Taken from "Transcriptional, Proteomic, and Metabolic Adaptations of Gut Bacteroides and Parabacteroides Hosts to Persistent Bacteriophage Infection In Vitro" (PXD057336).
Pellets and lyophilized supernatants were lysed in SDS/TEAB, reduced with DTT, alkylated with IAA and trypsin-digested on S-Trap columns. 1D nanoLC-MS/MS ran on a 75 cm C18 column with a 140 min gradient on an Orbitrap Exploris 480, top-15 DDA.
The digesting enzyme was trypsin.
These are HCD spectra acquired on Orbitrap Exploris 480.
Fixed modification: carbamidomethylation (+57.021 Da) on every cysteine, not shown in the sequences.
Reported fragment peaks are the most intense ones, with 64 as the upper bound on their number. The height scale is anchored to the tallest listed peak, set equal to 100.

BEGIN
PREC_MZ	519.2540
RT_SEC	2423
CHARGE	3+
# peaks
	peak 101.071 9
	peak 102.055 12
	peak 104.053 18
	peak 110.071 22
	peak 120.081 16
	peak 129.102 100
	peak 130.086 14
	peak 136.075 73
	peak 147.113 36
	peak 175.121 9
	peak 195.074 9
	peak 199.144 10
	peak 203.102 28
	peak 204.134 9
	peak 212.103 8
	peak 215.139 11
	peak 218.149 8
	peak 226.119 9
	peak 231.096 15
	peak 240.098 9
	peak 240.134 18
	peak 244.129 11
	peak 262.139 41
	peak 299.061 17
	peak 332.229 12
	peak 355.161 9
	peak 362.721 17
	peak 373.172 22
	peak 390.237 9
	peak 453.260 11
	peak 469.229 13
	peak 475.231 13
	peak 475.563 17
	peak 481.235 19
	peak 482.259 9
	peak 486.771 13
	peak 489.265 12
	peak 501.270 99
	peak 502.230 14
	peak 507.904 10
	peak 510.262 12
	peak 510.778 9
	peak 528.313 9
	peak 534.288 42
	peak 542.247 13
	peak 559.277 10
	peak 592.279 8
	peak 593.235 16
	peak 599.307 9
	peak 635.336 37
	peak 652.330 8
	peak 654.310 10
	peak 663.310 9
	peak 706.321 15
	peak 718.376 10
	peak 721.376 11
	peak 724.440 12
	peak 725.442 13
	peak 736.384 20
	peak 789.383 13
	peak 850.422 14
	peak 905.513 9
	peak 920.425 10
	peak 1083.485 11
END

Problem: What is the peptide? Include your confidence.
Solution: NPM(+15.99)AYLNTTSDKGK [confident, 99%]

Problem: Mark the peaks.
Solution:
147.113: y(1) +K
204.134: y(2) +G
332.229: y(3) +K
534.288: y(5) +SD
635.336: y(6) +T
736.384: y(7) +T
850.422: y(8) +N
482.259: y(9)++ +L
599.307: y(11)++ +AY
481.235: y(13)+++ +PM(+15.99)
212.103: b(2) +NP
593.235: b(5) +M(+15.99)AY
706.321: b(6) +L
129.102: y(1)-H2O
130.086: y(1)-NH3
718.376: y(7)-H2O
195.074: b(2)-NH3
592.279: internal PM(+15.99)AYL
104.053: immonium M
136.075: immonium Y